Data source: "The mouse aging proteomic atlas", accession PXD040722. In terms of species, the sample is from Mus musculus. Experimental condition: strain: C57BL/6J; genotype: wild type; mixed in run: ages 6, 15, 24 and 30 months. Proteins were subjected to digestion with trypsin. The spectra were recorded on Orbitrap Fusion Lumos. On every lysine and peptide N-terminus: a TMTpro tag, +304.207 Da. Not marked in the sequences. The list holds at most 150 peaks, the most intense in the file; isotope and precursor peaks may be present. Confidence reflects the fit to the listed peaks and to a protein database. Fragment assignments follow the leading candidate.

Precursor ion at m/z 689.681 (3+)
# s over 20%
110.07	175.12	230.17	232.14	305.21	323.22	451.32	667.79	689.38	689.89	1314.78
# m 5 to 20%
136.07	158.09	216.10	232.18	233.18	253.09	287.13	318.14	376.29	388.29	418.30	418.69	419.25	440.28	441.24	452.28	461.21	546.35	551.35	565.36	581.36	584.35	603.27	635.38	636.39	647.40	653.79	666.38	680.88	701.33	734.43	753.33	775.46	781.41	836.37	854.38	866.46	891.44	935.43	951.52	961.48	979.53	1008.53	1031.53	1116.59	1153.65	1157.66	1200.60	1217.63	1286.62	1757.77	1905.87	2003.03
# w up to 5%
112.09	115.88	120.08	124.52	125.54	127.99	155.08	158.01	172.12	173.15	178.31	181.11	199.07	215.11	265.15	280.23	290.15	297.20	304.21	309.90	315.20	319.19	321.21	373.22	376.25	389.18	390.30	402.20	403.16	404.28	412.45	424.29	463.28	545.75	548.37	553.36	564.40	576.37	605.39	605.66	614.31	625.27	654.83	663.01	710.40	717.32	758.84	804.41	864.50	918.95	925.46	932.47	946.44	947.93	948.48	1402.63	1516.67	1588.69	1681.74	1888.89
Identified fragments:
  112.09 imm R-NH3
  120.08 imm F
  136.07 imm Y
  158.09 y1-NH3+
  175.12 y1+
  215.11 y2-NH3+
  232.14 y2+
  305.21 cleaved tag
  424.29 a1+
  452.28 b1+
  461.21 y4+
  551.35 b2+
  666.38 b3+
  701.33 y9++
  758.84 y10++
  781.41 b4+
  1008.53 y6+
  1286.62 y8+
  1516.67 y10+
ID: FVN(deam)DYDKDNDGR
ID confidence: near certain
Theoretical neutral mass: 2066.0202 Da; Explained intensity: 17%; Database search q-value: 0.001; From protein: Reticulocalbin-2 (Rcn2, Q8BP92); Position in protein: 238-249; Protein's organism: Mus musculus; Precursor neutral mass: 2066.021 Da